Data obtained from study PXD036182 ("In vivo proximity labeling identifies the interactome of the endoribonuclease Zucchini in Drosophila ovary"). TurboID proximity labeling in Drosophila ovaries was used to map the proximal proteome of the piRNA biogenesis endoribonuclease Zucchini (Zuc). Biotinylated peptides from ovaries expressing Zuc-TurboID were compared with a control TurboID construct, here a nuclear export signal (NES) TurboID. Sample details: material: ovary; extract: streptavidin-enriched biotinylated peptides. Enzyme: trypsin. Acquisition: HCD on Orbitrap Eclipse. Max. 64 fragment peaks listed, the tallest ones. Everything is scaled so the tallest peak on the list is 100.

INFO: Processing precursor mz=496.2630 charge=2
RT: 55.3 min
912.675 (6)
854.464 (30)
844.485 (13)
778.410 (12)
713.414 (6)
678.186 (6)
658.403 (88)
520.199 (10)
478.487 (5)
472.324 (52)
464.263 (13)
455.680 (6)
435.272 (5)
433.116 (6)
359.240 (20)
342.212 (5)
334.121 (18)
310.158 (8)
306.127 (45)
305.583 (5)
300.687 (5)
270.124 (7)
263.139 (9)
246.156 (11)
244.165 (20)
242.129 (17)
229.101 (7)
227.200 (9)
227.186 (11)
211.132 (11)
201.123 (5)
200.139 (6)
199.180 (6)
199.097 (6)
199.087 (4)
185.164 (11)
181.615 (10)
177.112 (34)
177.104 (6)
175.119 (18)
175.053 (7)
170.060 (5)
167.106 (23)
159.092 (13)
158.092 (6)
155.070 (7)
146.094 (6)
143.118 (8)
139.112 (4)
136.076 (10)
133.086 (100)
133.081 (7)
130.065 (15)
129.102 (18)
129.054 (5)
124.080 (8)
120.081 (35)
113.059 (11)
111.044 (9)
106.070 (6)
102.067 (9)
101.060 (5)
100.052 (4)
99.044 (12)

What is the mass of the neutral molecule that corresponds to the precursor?
990.511 Da. Working: subtract the proton mass 1.00728 from the m/z, then multiply by 2.

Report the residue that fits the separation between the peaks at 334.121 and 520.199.
Observed difference: 186.078. Matching residue: tryptophan (W). Residue mass: 186.079.

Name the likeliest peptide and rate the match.
M(ox)WWLLAR
Conf.: 99%

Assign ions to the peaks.
y1 +R	175.12
y2 +A	246.16
y3 +L	359.24
y4 +L	472.32
y5 +W	658.40
y6 +W	844.49
b2 +M(ox)W	334.12
b3 +W	520.20
y1-NH3	158.09
y3-NH3	342.21
b2-CH4SO	270.12
a2	306.13
prec-CH4SO(2+)	464.26
imm. W	159.09

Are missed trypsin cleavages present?
None were missed.